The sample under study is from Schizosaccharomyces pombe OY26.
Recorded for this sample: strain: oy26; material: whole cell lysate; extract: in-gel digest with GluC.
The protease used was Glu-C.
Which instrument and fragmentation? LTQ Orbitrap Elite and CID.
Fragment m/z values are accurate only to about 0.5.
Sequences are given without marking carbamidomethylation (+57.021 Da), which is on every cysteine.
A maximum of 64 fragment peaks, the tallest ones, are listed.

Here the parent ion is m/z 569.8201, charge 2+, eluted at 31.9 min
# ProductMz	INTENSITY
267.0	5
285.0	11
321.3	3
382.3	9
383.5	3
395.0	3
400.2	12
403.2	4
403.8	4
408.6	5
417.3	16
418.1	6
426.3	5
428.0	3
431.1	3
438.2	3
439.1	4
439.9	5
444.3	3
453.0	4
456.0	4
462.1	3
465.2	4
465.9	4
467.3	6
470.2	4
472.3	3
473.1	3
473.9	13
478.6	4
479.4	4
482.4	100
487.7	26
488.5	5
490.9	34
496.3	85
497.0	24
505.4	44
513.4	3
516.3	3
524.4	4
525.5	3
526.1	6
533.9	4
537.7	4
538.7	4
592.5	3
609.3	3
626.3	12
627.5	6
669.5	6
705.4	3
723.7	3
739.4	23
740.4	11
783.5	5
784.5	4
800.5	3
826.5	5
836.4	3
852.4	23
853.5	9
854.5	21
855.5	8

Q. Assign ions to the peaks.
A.
- b9++ or b5-NH3, 496.3
- y8++, 490.9
- y7, 852.4
- y6, 739.4
- b8, 854.5
- y5, 626.3
- b4, 400.2
- y6 iso1, 740.4
- y2, 285.0
- b4-H2O, 382.3
- y7 iso1, 853.5
- b8 iso1, 855.5
- b6, 669.5
- a8, 826.5
- b7, 783.5
- y4, 470.2
- b8-H2O, 836.4
- b5, 513.4
- b4-H2O iso1, 383.5

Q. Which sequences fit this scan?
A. SAKLLRNAHE
Assignment confidence: 0.99
Not ruled out: none

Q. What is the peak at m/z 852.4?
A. That's y7 at m/z 852.4, in other words the last 7 residues (LLRNAHE), charge 1+.